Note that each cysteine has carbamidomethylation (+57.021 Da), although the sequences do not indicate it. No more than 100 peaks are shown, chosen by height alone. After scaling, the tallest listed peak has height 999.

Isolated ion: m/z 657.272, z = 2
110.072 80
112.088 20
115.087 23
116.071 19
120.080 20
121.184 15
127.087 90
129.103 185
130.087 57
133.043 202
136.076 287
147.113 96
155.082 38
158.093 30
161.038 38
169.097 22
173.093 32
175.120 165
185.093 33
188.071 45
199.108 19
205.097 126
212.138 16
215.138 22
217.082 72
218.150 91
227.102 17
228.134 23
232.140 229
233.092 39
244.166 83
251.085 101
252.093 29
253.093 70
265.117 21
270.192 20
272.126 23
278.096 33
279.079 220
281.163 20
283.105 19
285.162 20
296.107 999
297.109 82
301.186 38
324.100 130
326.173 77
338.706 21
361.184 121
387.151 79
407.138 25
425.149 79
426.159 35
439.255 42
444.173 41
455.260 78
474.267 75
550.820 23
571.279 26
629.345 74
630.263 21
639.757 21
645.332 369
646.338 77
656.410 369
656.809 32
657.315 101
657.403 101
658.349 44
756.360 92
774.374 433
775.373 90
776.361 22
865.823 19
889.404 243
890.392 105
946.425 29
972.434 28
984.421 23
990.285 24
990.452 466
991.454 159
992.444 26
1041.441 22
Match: CYTDEGNLEGR
Estimated probability: 0.99
Matched intensity: 58%
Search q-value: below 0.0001
Taxon: Neurospora crassa
Residues whose order the peaks leave open: C1-Y2, G6-N7
Assignments:
y1: 175.120
y2: 232.140
y3: 361.184
y4: 474.267
y6: 645.332
y7: 774.374
y8: 889.404
y9: 990.452
b2: 324.100
b3: 425.149
y1-NH3: 158.093
y5-NH3: 571.279
y7-H2O: 756.360
y9-H2O: 972.434
b3-H2O: 407.138
a1: 133.043
a2: 296.107
int TD: 217.082
int NL: 228.134
int YT: 265.117
imm(R-NH3): 112.088
imm(Y): 136.076
a2 isotope: 297.109
y6 isotope: 646.338
y7 isotope: 775.373
y9 isotope: 991.454

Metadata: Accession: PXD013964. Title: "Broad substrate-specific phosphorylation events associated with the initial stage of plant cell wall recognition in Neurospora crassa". The sample comes from Neurospora crassa. Sample details: strain: FGSC 2489; genotype: wild type; medium: Vogel's salts, pre-grown on 2% sucrose; treatment: D-galacturonic acid + L-rhamnose; dose: 1 mM each; time: 2 minute. Proteolytic enzyme: trypsin. Instrument for these spectra: Q Exactive.